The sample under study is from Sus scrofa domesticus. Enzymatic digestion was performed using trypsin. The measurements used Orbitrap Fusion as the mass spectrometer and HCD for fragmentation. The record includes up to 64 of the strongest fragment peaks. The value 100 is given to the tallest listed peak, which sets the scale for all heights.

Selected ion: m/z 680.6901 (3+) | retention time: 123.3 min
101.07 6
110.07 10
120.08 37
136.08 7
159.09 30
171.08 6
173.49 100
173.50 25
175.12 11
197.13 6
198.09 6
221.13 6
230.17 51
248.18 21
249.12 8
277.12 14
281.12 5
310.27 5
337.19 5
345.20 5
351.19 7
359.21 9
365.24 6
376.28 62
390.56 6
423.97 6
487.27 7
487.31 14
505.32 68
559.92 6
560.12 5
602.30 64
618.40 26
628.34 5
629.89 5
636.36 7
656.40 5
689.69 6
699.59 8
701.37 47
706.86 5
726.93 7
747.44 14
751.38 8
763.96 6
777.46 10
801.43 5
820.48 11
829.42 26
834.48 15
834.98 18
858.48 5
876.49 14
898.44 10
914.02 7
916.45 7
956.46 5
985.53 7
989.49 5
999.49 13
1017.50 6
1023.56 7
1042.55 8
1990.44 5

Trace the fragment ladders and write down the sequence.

Converting the precursor at m/z 680.6901 (3+) to neutral mass gives 2039.048 Da.

Start at 19.018 (water plus a proton) and follow the y series from the C-terminus:
y1 376.28: +357.26 = K(+229.16)
y2 505.32: +129.04 = E
y3 618.40: +113.08 = L/I
y4 747.44: +129.04 = E
y5 876.49: +129.05 = E
y6 1023.56: +147.07 = F
Subtract the last y ion from the whole peptide (MH+): 1016.50 = a stretch of undetermined residues

The b series goes from the N-terminus, and its starting value is a proton (1.007):
b1 359.21: +358.20 = E with the terminal +229.16
b2 487.27: +128.06 = Q
b3 602.30: +115.03 = D
b4 701.37: +99.07 = V
b5 829.42: +128.05 = Q
b6 916.45: +87.03 = S
b7 1017.50: +101.05 = T

Match: [TMT6plex]-EQDVQSTFEEIEK[TMT6plex], calculated mass 2039.046 Da. The masses do not tell L from I, so that choice is not read from the ladders.

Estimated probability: 0.99
Explained peaks: y1 (376.28), y2 (505.32), y3 (618.40), y4 (747.44), y5 (876.49), y6 (1023.56), b1 (359.21), b2 (487.27), b3 (602.30), b4 (701.37), b5 (829.42), b6 (916.45), b7 (1017.50), y2-H2O (487.31), y5-H2O (858.48), b6-H2O (898.44), b7-H2O (999.49), a5 (801.43), int. TF-CO (221.13), int. TF (249.12), int. FE (277.12), immonium Q (101.07), immonium F (120.08), whole tag (230.17)